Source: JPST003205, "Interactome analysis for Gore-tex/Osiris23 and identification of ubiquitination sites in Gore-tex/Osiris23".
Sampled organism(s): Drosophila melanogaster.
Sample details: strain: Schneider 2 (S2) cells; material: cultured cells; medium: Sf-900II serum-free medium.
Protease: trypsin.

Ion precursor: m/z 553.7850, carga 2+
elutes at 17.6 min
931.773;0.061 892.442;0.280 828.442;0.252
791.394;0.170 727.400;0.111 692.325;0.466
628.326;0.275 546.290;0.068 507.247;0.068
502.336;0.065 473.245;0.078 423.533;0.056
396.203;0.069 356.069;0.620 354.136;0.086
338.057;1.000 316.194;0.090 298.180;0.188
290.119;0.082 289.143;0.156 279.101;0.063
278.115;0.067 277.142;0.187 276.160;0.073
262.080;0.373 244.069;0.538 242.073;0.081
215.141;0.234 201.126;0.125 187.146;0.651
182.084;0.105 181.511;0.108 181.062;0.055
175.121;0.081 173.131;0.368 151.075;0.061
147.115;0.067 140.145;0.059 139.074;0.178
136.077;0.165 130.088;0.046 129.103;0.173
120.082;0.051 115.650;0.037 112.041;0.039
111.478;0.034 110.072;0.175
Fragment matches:
a2+	187.146
y6+	692.325
y8+	892.442
y6-CH4SO+	628.326
y8-CH4SO+	828.442
b2+	215.141
b3-H2O+	298.180
y7+	791.394
b3+	316.194
y1+	175.121
y7++	396.203
Sequence: TLTVGQM[+15.9949]QGR (0.90)
Molecular formula: C44H79N15O16S
Matched intensity: 33%
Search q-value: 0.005
Protein: Protein phosphatase methylesterase 1 (Dmel\CG5068, Q95R98)
Protein positions: 352-361
Organism: Drosophila melanogaster
Neutral mass: 1105.555 Da
Stretches of unproven order: T1-L2, G5-G9